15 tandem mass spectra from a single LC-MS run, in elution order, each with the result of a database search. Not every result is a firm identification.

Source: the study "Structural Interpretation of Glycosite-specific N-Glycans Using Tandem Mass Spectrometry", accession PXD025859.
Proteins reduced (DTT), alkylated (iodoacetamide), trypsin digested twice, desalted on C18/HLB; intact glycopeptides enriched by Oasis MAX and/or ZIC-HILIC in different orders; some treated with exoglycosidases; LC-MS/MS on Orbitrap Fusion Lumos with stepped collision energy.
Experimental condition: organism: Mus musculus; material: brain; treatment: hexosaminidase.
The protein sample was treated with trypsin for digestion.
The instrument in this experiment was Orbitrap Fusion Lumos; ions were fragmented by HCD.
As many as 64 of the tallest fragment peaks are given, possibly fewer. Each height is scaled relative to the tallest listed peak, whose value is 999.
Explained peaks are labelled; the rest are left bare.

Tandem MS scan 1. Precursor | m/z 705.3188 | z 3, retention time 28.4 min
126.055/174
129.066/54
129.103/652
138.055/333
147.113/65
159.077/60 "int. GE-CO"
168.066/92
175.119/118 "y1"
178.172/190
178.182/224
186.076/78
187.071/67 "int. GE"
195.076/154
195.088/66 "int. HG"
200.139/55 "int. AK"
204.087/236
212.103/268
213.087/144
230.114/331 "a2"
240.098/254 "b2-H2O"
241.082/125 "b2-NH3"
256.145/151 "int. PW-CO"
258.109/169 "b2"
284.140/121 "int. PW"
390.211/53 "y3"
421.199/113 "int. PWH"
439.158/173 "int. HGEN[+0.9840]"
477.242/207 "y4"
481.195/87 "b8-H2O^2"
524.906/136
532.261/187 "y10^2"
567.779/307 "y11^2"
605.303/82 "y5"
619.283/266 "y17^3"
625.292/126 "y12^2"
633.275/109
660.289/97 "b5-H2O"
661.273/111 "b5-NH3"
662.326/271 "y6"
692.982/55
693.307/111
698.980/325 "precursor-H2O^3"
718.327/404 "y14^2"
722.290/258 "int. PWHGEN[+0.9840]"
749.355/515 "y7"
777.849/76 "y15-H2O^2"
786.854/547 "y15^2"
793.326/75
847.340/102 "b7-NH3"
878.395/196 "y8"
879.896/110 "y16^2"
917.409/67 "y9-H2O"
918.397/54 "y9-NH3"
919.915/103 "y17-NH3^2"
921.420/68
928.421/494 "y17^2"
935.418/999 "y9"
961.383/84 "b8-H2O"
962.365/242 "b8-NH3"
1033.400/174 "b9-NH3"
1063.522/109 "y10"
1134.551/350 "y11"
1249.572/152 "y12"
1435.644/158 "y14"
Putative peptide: QEPWHGEN[+0.9840]AKGESGQSTNR at M+1 - 90%
PTMs: deamidation on N8
Monoisotopic mass: 2111.9257 Da

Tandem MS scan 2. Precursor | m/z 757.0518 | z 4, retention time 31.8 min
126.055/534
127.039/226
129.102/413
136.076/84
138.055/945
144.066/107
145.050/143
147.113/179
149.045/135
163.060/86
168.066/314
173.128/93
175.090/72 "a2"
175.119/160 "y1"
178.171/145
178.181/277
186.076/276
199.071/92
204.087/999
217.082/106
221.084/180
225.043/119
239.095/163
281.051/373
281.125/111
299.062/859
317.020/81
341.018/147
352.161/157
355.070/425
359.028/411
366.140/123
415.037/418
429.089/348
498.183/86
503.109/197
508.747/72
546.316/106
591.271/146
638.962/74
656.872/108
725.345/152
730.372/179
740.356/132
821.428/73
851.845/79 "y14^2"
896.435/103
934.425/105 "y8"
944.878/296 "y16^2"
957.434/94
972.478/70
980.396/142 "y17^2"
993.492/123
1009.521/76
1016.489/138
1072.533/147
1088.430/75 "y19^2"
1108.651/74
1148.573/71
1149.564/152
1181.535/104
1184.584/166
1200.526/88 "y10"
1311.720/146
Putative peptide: MANDSTETSEAGEEEEDHEGDSENKER - 90%
PTMs: none
Monoisotopic mass: 3024.1647 Da

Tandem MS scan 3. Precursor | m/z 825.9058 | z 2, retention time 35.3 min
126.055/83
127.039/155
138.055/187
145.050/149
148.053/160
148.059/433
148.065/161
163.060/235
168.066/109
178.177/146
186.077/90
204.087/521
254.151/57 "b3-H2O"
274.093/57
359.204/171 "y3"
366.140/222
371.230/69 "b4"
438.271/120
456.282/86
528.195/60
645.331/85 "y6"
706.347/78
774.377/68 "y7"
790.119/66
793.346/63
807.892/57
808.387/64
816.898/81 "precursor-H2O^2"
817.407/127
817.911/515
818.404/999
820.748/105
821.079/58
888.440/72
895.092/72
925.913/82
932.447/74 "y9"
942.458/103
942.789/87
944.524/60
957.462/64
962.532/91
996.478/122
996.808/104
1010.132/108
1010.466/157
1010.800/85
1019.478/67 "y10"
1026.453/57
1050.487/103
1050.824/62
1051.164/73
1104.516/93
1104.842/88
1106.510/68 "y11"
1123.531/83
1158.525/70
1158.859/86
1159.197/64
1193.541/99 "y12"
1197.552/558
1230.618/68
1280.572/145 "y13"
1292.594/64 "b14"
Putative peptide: ASLVSSSSSAEGTQPSR - 90%
PTMs: none
Monoisotopic mass: 1649.7857 Da

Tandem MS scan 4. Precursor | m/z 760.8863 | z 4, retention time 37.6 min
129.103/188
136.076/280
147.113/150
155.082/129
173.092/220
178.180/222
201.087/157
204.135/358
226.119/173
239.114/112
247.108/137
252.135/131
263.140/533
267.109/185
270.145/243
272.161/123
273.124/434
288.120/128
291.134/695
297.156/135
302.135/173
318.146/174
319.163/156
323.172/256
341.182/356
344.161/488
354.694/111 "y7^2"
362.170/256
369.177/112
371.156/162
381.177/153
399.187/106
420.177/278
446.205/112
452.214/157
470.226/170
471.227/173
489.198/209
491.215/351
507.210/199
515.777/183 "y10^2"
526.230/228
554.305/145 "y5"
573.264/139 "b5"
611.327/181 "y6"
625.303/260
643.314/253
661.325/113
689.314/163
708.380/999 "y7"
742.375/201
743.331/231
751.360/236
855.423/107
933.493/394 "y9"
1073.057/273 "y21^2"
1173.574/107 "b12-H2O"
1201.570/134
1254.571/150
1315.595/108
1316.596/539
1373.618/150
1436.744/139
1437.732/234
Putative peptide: QTSQQPAGPPAQQ[+0.9840]RPPPQGGPPQPGPGPQR at M+1 - 60%

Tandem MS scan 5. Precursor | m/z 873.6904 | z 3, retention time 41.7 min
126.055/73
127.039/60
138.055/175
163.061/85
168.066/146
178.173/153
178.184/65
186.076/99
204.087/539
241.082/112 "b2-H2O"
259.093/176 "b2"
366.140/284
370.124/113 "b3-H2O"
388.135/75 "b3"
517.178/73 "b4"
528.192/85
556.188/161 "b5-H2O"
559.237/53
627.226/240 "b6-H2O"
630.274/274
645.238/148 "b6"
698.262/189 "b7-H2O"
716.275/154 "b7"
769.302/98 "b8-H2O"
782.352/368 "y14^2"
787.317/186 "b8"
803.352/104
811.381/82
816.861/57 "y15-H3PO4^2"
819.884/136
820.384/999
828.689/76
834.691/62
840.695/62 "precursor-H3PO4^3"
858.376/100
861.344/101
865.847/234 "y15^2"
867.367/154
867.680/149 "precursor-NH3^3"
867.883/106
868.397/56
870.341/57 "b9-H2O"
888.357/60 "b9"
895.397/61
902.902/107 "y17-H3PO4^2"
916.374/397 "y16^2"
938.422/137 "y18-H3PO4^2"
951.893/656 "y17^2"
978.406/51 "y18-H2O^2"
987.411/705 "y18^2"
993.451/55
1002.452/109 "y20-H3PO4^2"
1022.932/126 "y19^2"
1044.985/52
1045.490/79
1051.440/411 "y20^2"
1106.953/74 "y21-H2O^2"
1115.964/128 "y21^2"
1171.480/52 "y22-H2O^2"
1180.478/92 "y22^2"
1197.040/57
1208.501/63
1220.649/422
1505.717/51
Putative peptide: EEEEGAAATS[+79.9663]PPAEEAAS[+79.9663]PEKETK at M+1 - 60% / EEEEGAAATS[+79.9663]PPAEEAASPEKET[+79.9663]K at M+1 - 20% / EEEEGAAATSPPAEEAAS[+79.9663]PEKET[+79.9663]K at M+1 - 5%
The site of the modification is ambiguous.

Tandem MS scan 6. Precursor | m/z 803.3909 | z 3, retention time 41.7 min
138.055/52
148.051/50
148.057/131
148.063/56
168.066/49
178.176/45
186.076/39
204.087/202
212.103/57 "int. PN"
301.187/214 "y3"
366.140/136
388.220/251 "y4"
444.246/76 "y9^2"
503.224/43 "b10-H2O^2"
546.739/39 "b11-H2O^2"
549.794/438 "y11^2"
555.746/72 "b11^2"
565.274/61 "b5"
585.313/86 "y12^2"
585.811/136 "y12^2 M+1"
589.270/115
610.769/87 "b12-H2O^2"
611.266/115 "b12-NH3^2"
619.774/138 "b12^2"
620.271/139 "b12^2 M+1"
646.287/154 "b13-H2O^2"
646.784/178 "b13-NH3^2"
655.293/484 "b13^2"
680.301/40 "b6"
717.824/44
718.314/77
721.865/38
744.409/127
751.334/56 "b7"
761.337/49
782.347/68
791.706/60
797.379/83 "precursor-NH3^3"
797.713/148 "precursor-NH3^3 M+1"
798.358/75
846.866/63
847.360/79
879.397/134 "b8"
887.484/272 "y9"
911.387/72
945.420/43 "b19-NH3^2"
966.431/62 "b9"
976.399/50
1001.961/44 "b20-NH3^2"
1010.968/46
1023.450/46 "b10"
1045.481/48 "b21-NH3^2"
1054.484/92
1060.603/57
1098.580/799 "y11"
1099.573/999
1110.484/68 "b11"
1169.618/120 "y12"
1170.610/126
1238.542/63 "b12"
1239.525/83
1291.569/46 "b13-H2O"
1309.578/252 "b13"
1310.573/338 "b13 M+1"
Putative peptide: EHANIDAQSGSQAPNPSTTISPGK at M+1 - 90%
PTMs: none
Monoisotopic mass: 2406.1411 Da

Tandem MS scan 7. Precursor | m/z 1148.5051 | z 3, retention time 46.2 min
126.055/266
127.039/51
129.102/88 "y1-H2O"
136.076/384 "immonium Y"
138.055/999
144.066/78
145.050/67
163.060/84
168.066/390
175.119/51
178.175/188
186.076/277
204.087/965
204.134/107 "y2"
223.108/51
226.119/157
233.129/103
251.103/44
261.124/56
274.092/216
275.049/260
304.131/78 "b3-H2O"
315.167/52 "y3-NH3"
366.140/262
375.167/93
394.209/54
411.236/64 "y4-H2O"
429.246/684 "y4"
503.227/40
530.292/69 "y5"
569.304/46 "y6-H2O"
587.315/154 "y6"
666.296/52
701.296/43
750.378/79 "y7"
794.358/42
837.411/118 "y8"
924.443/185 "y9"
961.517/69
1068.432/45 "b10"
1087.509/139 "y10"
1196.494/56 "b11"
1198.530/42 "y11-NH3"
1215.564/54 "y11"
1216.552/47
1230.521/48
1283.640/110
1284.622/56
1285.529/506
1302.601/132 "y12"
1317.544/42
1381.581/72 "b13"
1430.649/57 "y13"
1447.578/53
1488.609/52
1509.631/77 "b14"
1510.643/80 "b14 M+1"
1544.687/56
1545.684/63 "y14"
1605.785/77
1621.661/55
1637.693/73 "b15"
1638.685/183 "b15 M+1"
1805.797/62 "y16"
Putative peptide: ASYSSGYQSHQGQQQPYN[+0.9840]QSQYSSYGTPQGK at M+1 - 80% / ASYSSGYQSHQGQQQ[+0.9840]PYN[+0.9840]QSQYSSYGTPQGK - 5%

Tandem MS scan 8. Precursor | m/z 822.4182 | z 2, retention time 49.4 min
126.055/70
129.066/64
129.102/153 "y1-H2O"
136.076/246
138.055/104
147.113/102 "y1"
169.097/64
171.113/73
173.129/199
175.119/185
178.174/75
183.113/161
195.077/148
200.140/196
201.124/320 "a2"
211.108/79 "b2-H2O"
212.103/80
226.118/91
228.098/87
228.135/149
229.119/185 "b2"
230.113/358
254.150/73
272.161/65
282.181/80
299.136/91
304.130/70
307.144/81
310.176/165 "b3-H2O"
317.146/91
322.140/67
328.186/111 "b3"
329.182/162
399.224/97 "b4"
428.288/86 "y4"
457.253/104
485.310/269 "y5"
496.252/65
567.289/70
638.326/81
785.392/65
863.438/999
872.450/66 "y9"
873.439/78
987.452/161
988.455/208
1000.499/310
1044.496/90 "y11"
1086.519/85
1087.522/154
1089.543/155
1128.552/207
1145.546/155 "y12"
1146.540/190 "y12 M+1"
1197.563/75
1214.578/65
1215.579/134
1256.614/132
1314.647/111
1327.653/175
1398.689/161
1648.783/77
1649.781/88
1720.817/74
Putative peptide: Q[+0.9840]VVAVTGDGTNDGPALK at M+1 - 90%
PTMs: deamidation on Q1
Monoisotopic mass: 1641.8210 Da

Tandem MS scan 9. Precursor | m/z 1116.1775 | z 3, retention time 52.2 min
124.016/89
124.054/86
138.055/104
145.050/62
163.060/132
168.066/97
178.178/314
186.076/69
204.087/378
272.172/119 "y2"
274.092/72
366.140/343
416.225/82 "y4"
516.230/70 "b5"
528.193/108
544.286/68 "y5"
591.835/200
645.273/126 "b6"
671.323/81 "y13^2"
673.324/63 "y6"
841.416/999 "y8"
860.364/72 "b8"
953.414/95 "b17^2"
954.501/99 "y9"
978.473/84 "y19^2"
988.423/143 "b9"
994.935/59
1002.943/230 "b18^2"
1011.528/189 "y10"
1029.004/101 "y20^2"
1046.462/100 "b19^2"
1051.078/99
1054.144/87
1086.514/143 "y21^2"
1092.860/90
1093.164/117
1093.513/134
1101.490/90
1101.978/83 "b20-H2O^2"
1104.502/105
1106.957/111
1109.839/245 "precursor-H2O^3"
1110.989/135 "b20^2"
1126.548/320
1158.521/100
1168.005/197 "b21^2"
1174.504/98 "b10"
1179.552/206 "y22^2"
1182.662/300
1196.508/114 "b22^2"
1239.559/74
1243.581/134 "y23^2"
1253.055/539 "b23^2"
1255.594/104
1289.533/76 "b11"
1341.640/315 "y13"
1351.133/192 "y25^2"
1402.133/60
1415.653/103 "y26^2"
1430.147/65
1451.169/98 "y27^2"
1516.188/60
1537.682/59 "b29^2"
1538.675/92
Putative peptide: VSEEAESQQWDTSKGDQVSQ[+0.9840]NGLPAEQGSPR at M+1 - 90%
PTMs: deamidation on Q20
Monoisotopic mass: 3344.5029 Da

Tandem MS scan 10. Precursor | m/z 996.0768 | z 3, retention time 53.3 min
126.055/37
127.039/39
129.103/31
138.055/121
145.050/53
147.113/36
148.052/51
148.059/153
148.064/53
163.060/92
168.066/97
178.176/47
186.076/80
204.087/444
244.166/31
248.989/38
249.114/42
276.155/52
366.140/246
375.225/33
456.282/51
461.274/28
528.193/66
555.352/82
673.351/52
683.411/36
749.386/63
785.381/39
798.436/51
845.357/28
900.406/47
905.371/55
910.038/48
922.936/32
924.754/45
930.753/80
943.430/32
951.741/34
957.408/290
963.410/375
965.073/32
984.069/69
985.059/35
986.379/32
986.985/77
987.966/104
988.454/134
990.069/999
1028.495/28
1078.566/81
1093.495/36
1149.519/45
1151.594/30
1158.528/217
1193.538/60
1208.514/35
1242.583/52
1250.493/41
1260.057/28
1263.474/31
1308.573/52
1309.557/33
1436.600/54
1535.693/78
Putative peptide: not identified

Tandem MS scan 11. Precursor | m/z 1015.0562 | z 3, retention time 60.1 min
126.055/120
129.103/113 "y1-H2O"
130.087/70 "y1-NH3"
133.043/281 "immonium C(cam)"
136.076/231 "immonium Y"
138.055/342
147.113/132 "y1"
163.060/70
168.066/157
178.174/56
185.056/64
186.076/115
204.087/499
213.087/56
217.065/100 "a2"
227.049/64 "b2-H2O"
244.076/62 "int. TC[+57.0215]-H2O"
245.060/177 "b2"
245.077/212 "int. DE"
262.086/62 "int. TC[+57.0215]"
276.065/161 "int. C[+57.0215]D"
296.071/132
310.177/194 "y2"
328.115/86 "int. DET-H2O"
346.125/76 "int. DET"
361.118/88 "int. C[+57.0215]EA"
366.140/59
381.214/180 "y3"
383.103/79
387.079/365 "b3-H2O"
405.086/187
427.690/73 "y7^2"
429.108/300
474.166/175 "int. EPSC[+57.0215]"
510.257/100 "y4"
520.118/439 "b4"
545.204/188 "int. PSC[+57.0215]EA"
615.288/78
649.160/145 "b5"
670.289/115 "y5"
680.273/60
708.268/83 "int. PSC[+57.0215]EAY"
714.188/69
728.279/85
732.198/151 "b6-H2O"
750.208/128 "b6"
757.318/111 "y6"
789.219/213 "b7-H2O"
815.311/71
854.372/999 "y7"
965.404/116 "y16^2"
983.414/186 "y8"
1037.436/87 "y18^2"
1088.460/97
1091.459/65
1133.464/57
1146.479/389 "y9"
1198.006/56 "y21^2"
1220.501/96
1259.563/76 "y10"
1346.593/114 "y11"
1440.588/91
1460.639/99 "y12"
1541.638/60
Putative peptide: C[+39.9949]TC[+57.0215]DETGYSGATC[+57.0215]HNSIYEPSC[+57.0215]EAYK - 75%

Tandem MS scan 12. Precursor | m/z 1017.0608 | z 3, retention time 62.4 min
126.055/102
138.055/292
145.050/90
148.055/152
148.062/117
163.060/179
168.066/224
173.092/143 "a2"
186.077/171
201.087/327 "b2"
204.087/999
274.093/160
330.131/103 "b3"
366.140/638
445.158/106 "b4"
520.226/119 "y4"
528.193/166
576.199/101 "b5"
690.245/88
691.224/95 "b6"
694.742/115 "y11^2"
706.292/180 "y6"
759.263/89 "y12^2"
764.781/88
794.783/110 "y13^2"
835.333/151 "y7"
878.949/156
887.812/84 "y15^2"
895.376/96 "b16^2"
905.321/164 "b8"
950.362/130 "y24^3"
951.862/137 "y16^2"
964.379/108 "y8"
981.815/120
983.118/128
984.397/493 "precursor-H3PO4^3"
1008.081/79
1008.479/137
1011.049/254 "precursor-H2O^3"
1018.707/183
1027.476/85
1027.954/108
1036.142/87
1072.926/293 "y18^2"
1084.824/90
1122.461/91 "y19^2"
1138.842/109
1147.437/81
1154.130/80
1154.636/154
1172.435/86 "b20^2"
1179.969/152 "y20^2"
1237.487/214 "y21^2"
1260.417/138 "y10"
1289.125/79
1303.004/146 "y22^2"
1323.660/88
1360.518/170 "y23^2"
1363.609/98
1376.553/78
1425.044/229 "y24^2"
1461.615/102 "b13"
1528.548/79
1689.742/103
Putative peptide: AEEDMDDVLEKGEAEQS[+79.9663]EEEGEEEDK - 98%
PTMs: phosphorylation on S17
Monoisotopic mass: 3048.1438 Da

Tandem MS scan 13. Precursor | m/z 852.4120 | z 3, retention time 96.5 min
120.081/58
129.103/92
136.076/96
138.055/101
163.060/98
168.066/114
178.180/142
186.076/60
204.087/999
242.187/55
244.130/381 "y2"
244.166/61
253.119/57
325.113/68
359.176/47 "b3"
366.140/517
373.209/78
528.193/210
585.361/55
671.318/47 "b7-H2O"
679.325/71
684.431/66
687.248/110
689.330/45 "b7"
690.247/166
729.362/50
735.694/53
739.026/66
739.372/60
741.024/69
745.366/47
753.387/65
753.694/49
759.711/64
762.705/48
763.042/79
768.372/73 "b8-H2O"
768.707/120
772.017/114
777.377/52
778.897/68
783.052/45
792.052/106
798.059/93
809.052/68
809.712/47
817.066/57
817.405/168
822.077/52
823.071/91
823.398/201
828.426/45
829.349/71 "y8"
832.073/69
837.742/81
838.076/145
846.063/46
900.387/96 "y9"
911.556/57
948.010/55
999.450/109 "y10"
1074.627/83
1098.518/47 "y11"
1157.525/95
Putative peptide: NMITGTAPLDGC[+57.0215]ILVVAANDGPMPQ - 90%
PTMs: carbamidomethylation on C12
Monoisotopic mass: 2554.2230 Da

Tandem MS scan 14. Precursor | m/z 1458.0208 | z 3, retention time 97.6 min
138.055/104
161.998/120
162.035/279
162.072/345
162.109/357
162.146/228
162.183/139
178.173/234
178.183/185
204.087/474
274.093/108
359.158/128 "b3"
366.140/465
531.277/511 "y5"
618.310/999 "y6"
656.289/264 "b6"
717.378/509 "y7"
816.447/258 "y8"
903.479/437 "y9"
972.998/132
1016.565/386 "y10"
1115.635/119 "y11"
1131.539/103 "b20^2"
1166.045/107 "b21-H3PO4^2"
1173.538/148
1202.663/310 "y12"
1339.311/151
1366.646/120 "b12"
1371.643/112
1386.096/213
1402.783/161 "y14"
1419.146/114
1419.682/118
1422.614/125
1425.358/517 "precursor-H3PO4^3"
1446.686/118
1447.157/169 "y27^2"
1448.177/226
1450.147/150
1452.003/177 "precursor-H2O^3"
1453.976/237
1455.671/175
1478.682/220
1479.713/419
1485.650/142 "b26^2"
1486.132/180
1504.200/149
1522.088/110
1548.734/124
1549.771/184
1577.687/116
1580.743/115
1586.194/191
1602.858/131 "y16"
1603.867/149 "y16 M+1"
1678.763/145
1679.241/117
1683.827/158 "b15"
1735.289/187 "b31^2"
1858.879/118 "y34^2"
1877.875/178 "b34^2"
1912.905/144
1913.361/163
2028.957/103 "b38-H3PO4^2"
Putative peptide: TQEPAEPQKDELLGFTDQSFS[+79.9663]PEDAESLSVLSVVSPDTAK - 75% / TQEPAEPQKDELLGFTDQS[+79.9663]FSPEDAESLSVLSVVSPDTAK - 10%
The site of the modification is ambiguous.

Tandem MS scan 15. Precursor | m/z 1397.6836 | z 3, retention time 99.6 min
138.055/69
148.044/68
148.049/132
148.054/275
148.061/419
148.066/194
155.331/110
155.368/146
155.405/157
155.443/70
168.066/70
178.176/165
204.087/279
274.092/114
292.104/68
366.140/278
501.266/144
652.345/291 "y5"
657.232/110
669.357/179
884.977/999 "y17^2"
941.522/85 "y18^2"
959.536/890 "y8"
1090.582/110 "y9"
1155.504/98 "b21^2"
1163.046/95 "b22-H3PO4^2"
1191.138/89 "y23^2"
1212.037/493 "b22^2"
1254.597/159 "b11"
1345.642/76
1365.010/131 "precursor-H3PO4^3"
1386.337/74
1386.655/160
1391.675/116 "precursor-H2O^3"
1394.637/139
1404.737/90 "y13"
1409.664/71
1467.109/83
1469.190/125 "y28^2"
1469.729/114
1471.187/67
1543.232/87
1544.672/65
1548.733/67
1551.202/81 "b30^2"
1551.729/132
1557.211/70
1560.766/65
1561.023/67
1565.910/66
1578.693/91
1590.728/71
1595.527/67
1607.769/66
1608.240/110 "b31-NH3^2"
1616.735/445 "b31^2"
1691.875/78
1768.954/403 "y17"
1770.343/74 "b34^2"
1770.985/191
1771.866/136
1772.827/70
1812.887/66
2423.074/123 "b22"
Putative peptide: SQQQKPEEEAVSSSQS[+79.9663]PTATEIPGPLGSGLMPPLPFFNK - 30% / SQQQKPEEEAVS[+79.9663]SSQSPTATEIPGPLGSGLMPPLPFFNK - 10% / SQQQKPEEEAVSSS[+79.9663]QSPTATEIPGPLGSGLMPPLPFFNK - 5% / SQQQKPEEEAVSS[+79.9663]SQSPTATEIPGPLGSGLMPPLPFFNK - 5%
The site of the modification is ambiguous.